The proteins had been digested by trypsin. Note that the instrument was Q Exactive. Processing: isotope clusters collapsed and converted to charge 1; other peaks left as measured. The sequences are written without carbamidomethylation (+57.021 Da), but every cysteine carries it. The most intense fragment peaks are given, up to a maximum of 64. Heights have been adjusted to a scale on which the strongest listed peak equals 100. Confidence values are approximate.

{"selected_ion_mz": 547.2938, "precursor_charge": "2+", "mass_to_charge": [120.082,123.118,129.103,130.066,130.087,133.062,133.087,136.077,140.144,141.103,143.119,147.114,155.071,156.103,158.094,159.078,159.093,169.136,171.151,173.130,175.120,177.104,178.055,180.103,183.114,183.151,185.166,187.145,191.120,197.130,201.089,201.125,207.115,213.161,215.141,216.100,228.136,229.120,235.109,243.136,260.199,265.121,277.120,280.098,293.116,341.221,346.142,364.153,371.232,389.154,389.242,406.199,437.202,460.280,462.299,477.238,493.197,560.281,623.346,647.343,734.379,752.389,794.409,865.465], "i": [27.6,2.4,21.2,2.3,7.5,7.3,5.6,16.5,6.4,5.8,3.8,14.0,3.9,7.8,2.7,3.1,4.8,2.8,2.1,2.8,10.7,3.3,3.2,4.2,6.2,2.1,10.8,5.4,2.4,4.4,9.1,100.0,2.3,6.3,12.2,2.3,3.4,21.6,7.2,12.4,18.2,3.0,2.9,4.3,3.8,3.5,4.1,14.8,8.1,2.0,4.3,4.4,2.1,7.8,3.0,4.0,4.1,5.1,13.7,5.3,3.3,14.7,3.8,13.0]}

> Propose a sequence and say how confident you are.
DIIEYAELK
Match confidence: confident, 99%
Not ruled out: none close

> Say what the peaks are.
129.103 (y1-H2O+) | 130.087 (y1-NH3+) | 136.077 (immonium Y) | 147.114 (y1+) | 201.089 (int. AE) | 201.125 (a2+) | 207.115 (int. YA-CO) | 215.141 (int. IE-CO) | 229.120 (b2+) | 235.109 (int. YA) | 243.136 (int. IE) | 260.199 (y2+) | 265.121 (int. EY-CO) | 293.116 (int. EY) | 346.142 (int. EYA-H2O) | 364.153 (int. EYA) | 371.232 (y3-H2O+) | 389.242 (y3+) | 406.199 (int. IEY) | 460.280 (y4+) | 477.238 (int. IEYA) | 493.197 (int. EYAE) | 623.346 (y5+) | 734.379 (y6-H2O+) | 752.389 (y6+) | 865.465 (y7+)